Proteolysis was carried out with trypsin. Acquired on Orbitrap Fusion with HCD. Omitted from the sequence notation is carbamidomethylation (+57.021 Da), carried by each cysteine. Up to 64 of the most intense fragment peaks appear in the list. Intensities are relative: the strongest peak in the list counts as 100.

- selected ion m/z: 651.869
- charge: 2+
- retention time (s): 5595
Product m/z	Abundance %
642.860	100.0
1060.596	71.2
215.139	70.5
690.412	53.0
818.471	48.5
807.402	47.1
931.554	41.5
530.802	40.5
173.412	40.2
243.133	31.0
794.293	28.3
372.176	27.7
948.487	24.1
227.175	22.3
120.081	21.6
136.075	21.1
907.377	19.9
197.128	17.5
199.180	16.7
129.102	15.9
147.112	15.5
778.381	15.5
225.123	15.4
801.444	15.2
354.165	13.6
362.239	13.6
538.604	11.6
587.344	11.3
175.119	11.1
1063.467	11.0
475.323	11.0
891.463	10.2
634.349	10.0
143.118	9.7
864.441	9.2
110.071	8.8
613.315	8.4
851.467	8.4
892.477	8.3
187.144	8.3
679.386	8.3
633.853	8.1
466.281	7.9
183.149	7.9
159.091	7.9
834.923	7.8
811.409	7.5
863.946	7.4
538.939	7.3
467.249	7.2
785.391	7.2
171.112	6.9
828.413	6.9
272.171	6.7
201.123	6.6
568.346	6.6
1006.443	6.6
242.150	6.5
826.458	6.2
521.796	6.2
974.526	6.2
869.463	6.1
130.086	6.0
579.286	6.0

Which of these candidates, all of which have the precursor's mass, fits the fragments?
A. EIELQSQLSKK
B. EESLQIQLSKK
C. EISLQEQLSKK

Answer: A

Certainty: secure, 99%
Assigned peaks: {"y(1)-H2O": 129.102, "y(1)-NH3": 130.086, "y(1)": 147.112, "int(LS)": 201.123, "a(2)": 215.139, "b(2)-H2O": 225.123, "int(LQ)": 242.150, "b(2)": 243.133, "b(3)-H2O": 354.165, "y(3)": 362.239, "b(3)": 372.176, "y(8)^2": 466.281, "b(4)-H2O": 467.249, "y(4)": 475.323, "y(9)-H2O^2": 521.796, "y(9)^2": 530.802, "y(10)^2": 587.344, "b(5)": 613.315, "parent-H2O^2": 642.860, "y(6)": 690.412, "y(7)-NH3": 801.444, "y(7)": 818.471, "b(7)": 828.413, "y(8)": 931.554, "y(9)": 1060.596}